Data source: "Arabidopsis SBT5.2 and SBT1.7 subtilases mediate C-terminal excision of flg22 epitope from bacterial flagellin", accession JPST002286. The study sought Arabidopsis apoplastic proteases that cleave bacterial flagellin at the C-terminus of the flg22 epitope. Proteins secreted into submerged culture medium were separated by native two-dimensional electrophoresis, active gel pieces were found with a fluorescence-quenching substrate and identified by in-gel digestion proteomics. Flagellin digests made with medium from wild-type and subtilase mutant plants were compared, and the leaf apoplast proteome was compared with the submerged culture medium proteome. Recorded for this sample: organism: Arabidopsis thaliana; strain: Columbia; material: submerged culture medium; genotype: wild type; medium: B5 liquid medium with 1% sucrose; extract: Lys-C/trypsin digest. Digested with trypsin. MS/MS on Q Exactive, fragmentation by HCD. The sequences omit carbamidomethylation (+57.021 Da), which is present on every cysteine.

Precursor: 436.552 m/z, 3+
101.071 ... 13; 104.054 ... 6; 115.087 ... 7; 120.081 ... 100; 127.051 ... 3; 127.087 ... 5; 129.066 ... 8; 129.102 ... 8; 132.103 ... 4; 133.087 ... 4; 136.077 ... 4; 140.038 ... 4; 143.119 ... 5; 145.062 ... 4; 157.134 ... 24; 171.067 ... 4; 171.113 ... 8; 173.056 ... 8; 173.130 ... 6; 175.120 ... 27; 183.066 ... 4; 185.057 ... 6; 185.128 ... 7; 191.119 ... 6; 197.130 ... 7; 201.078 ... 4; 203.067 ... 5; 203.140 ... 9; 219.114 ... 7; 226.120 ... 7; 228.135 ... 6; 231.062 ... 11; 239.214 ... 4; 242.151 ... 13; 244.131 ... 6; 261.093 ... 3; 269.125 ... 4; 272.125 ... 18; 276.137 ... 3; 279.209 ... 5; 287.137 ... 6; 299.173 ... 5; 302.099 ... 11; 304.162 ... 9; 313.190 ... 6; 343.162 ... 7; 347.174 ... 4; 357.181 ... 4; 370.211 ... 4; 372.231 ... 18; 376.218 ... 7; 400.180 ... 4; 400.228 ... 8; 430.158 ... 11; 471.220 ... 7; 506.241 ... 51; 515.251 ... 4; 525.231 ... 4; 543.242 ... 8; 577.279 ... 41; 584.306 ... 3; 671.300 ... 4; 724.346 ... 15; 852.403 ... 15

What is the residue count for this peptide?
Length: 13 residues.

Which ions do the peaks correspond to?
175.12 = y1+ +R; 304.16 = y2+ +E; 506.24 = y4+ +AM; 577.28 = y5+ +A; 724.35 = y6+ +F; 852.40 = y8+ +GA; 173.06 = b2+ +DG; 272.13 = b3+ +V; 343.16 = b4+ +A; 584.31 = b7+ +IGA; 287.14 = y2-NH3+; 145.06 = a2+; 244.13 = a3+; 101.07 = int GA-CO; 129.07 = int GA; 143.12 = int VA-CO; 157.13 = int AI-CO; 171.11 = int VA; 185.13 = int AI; 191.12 = int AF-CO; 219.11 = int AF; 228.14 = int GVA; 242.15 = int AIG; 261.09 = int ME; 276.14 = int GAF; 313.19 = int AIGA; 347.17 = int GAFA; 104.05 = imm. M; 120.08 = imm. F

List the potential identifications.
DGVAIGAFAAMER (99%)

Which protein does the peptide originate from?
Subtilisin-like protease SBT1.7 (SBT1.7, O65351, Arabidopsis thaliana), residues 292 to 304; number of other genes with the same peptide: 3.

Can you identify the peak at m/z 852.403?
The m/z 852.403 peak is y8+, meaning the last 8 residues (GAFAAMER), charge 1+.

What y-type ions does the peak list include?
y1, y2, y4, y5, y6 and y8.

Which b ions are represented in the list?
b2, b3, b4 and b7.